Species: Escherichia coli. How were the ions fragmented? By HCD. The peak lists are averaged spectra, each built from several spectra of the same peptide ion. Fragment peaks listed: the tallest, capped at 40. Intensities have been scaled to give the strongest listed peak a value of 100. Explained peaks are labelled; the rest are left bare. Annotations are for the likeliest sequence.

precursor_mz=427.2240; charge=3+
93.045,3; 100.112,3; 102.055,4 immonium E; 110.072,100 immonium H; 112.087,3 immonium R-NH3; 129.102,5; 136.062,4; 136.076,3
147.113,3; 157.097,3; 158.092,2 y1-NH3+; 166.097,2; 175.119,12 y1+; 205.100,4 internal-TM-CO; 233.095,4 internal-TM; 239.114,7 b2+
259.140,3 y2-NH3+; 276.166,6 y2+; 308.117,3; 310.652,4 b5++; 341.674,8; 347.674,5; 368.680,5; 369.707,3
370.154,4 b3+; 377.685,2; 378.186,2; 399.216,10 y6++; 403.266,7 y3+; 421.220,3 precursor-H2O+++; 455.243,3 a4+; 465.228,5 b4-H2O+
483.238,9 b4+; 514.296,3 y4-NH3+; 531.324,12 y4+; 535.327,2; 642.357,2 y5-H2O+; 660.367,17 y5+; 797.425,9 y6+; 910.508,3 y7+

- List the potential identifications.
  HTMIHEQI[Methyl]TR
Conf.: confident, 99%

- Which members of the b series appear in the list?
  b2, b3, b4 and b5.

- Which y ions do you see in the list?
  y1, y2, y3, y4, y5, y6 and y7.

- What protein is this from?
  Citrate synthase (gltA, P0ABH7), residues 111 to 120.

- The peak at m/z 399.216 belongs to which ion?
  The ion y6++ gives the peak at m/z 399.216; it corresponds to the last 6 residues (HEQITR), charge 2+.